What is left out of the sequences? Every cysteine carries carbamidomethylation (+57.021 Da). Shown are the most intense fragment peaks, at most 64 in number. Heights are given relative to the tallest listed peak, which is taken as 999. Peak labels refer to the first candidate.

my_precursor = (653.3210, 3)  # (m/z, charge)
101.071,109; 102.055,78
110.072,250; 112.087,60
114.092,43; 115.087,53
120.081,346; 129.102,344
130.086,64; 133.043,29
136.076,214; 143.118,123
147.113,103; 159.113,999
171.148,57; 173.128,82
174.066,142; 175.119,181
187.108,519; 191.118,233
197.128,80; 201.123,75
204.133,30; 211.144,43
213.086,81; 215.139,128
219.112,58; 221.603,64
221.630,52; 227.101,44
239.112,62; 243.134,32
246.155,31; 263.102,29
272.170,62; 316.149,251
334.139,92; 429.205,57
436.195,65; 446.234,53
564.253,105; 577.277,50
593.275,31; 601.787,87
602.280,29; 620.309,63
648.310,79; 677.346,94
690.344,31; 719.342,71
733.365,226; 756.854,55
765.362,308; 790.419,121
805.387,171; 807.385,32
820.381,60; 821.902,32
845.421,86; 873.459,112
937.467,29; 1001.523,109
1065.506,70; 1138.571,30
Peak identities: [(175.119, "y1"), (436.195, "y3"), (564.253, "y4"), (677.346, "y5"), (790.419, "y6"), (937.467, "y7"), (1065.506, "y8"), (601.787, "y9(2+)"), (765.362, "y12(2+)"), (821.902, "y13(2+)"), (187.108, "b2"), (316.149, "b3"), (873.459, "y7-CH4SO"), (1138.571, "y9-CH4SO"), (593.275, "y9-NH3(2+)"), (733.365, "y12-CH4SO(2+)"), (756.854, "y12-NH3(2+)"), (159.113, "a2"), (211.144, "internal LP"), (215.139, "internal EL-CO"), (227.101, "internal PE"), (239.112, "internal TH"), (243.134, "internal EL"), (101.071, "immonium Q"), (102.055, "immonium E"), (110.072, "immonium H"), (112.087, "immonium R-NH3"), (133.043, "immonium C(cam)")]
Putative peptide: SVELPETHQM[+15.9949]LLQTCR
Match confidence: confident, 99%
Other contenders: none found
Monoisotopic mass: 1956.9397 Da
Mass error: +0.7 ppm
Neutral mass: 1956.941 Da
Residues the ladder does not order: S1-V2, P5-T7, T14-C15

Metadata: Source organism: Homo sapiens. Sample details: material: liver tissue; method: LC-MS/MS, Q Exactive HF. Acquired with HCD fragmentation.